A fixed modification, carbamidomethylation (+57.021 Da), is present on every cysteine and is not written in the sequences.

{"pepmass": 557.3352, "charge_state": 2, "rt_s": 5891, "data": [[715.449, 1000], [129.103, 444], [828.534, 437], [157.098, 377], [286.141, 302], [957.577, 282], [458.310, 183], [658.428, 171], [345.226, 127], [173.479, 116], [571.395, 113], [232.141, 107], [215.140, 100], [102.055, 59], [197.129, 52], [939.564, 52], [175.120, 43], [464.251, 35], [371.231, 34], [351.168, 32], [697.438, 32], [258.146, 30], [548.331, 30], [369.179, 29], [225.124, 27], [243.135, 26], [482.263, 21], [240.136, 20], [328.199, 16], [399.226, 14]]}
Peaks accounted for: 175.12 = y1; 232.14 = y2; 345.23 = y3; 458.31 = y4; 571.40 = y5; 658.43 = y6; 715.45 = y7; 828.53 = y8; 957.58 = y9; 157.10 = b2; 286.14 = b3; 399.23 = b4; 328.20 = y3-NH3; 697.44 = y7-H2O; 129.10 = a2; 258.15 = a3; 371.23 = a4; 548.33 = p-H2O(2+); 215.14 = int(EI-CO); 225.12 = int(EI-H2O); 243.14 = int(EI); 102.06 = immonium E
What it could be:
1. GVEIGSLLLGR	0.99
PTMs: none
Explained intensity: 92%
Bonds covered: 9 of 10
Source protein: Tryptophanase (tnaA, Q729Z3)
Residues: 383-393
Protein's organism: Nitratidesulfovibrio vulgaris

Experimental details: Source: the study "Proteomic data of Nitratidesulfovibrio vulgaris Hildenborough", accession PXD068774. The material is from Nitratidesulfovibrio vulgaris str. Hildenborough. Conditions of this sample: strain: Hildenborough DSM 644; material: whole cell pellet; treatment: no sulfamethoxazole; dose: 0 µM; medium: hydrogen, acetate, sulfate; time: day 31, late stationary phase; extract: tryptic digest of crude extract. Enzyme used for proteolysis: trypsin. Fragment spectra were generated by HCD and measured on Orbitrap Fusion.